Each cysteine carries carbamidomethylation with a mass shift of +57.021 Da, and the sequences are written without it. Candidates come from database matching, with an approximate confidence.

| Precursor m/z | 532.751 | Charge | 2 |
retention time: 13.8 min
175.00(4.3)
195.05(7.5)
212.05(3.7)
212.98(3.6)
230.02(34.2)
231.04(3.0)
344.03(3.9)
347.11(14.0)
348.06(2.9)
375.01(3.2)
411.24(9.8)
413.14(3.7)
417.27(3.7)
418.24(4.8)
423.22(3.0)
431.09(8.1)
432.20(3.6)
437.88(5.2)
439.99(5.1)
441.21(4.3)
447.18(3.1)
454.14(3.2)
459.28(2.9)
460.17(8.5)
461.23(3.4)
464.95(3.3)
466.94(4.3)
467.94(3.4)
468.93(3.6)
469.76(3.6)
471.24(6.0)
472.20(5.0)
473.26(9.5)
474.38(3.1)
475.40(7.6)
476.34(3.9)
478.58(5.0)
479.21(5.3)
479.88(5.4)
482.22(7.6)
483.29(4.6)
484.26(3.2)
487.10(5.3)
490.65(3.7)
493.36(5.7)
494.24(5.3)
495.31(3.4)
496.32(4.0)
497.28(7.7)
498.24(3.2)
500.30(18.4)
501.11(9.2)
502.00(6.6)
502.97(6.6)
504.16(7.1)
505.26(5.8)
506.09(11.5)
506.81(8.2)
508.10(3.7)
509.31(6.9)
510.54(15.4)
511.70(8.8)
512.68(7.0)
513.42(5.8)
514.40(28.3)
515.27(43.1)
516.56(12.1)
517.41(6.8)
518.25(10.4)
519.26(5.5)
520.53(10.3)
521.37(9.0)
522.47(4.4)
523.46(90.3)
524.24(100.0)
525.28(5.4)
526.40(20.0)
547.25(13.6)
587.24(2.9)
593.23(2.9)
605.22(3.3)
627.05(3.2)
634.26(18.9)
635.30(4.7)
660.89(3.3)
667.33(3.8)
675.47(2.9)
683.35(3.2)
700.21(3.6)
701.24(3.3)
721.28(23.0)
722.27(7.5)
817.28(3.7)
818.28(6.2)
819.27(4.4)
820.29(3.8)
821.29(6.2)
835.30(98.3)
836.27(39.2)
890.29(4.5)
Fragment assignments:
175.00  y1
347.11  y3
460.17  y4
547.25  y5
634.26  y6
721.28  y7
835.30  y8
230.02  b2
344.03  b3
431.09  b4
518.25  b5
605.22  b6
890.29  b9
817.28  y8-H2O
818.28  y8-NH3
473.26  y9-H2O++
212.05  b2-H2O
413.14  b4-H2O
587.24  b6-H2O
523.46  p-H2O++
461.23  y4 M+1
635.30  y6 M+1
722.27  y7 M+1
836.27  y8 M+1
Top hit: TQNSSSLGDR
Match probability: 0.99
Also possible: none
Chemical formula: C40H69N15O19
Share of listed intensity explained: 42%
Bonds covered: 7 of 9
Precursor neutral mass: 1063.487 Da
Order not shown by the fragments: T1-Q2, G8-D9

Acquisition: Conditions of this sample: run type: standard; material: synthetic tryptic peptide pool. The mass spectrometer used was Orbitrap Fusion ETD, with CID as the fragmentation method. Fragment m/z values are accurate only to about 0.5. The peptides are synthetic standards.